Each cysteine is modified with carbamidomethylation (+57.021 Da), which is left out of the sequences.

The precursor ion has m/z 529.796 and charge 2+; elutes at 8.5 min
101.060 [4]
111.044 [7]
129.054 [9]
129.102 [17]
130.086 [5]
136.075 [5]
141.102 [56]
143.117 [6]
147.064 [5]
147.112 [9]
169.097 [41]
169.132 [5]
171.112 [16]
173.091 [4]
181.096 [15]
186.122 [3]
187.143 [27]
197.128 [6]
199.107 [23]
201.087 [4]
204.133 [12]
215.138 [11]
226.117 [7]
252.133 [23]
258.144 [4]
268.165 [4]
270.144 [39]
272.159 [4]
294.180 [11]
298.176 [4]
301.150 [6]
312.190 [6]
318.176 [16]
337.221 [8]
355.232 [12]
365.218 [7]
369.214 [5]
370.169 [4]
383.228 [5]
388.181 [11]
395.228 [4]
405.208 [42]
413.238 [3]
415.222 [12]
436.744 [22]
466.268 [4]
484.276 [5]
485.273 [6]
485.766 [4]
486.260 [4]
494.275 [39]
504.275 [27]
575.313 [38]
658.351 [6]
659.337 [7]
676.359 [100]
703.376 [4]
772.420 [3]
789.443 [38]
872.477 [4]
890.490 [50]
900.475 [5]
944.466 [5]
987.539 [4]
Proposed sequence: APTITAVSNGK (confidence 99%)
Mods: none; Share of listed intensity explained: 89%; Bond coverage: 10 of 10; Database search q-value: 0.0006
Peak annotations:
  147.112 y1+
  204.133 y2+
  318.176 y3+
  405.208 y4+
  504.275 y5+
  575.313 y6+
  676.359 y7+
  789.443 y8+
  395.228 y8++
  890.490 y9+
  987.539 y10+
  494.275 y10++
  169.097 b2+
  270.144 b3+
  383.228 b4+
  484.276 b5+
  129.102 y1-H2O+
  130.086 y1-NH3+
  186.122 y2-H2O+
  301.150 y3-NH3+
  388.181 y4-NH3+
  486.260 y5-H2O+
  658.351 y7-H2O+
  659.337 y7-NH3+
  772.420 y8-NH3+
  872.477 y9-H2O+
  436.744 y9-H2O++
  485.273 y10-H2O++
  485.766 y10-NH3++
  252.133 b3-H2O+
  365.218 b4-H2O+
  466.268 b5-H2O+
  141.102 a2+
  355.232 a4+
  143.117 AV-CO internal
  171.112 AV internal
  173.091 TA internal
  181.096 PT-H2O internal
  187.143 TI-CO internal
  197.128 TI-H2O internal
  199.107 PT internal
  215.138 TI internal
  258.144 AVS internal
  272.159 TAV internal
  294.180 PTI-H2O internal
  312.190 PTI internal
  413.238 PTIT internal

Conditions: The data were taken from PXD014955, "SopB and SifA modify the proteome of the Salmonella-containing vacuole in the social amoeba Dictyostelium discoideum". Organisms in this study: Dictyostelium discoideum and Salmonella enterica subsp. enterica serovar Typhimurium str. 14028S. Conditions of this sample: fraction: gel slice 4. Protease: trypsin. MS instrument: Q Exactive | fragmentation: HCD.